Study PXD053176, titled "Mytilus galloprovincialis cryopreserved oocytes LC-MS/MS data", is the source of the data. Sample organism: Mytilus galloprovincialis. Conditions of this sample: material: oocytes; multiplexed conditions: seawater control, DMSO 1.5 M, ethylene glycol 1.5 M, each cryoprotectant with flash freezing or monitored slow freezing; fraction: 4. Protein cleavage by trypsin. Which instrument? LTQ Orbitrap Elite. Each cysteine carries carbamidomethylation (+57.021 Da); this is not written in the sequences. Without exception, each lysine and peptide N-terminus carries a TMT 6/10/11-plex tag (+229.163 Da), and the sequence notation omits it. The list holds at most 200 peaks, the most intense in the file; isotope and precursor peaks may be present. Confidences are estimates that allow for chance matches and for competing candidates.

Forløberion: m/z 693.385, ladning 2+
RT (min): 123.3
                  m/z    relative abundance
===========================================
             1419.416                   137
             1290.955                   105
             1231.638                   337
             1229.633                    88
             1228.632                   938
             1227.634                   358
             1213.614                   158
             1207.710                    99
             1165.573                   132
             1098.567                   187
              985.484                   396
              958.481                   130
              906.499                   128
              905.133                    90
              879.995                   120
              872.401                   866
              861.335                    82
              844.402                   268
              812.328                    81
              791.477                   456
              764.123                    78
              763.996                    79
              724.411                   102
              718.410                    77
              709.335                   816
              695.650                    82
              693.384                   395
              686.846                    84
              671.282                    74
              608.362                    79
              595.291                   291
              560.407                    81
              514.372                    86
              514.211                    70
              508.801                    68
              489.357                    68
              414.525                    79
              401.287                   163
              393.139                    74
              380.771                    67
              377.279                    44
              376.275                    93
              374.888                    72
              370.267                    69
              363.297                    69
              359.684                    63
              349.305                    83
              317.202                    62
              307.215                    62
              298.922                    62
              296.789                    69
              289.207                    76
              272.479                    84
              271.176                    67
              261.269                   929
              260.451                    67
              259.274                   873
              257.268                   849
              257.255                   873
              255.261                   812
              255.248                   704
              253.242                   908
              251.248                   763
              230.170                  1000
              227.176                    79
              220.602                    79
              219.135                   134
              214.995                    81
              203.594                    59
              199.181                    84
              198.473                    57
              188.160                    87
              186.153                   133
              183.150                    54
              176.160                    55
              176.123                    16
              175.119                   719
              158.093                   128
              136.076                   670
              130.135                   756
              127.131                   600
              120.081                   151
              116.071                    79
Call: SYN[Deamidated]NYLIIR - confident, 99%
Modifications: deamidation on N3; Molecular formula: C61[13C]4H101N14[15N]O18; Explained intensity: 39%; Cleavages seen: 8 of 8; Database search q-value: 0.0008; Protein: CSMD (MGAL_10B076815, A0A8B6GEX6); Location: 252-260
Explained peaks: 127.131 -> reporter ion, 130.135 -> reporter ion, 136.076 -> imm. Y, 158.093 -> y1-NH3, 175.119 -> y1, 176.123 -> y1 isotope, 230.170 -> tag ion, 271.176 -> y2-NH3, 289.207 -> a1, 317.202 -> b1, 393.139 -> internal YN[Deamidated]N, 401.287 -> y3, 514.372 -> y4, 595.291 -> b3, 693.384 -> precursor^2, 709.335 -> b4, 791.477 -> y6, 844.402 -> a5, 872.401 -> b5, 906.499 -> y7, 985.484 -> b6, 1098.567 -> b7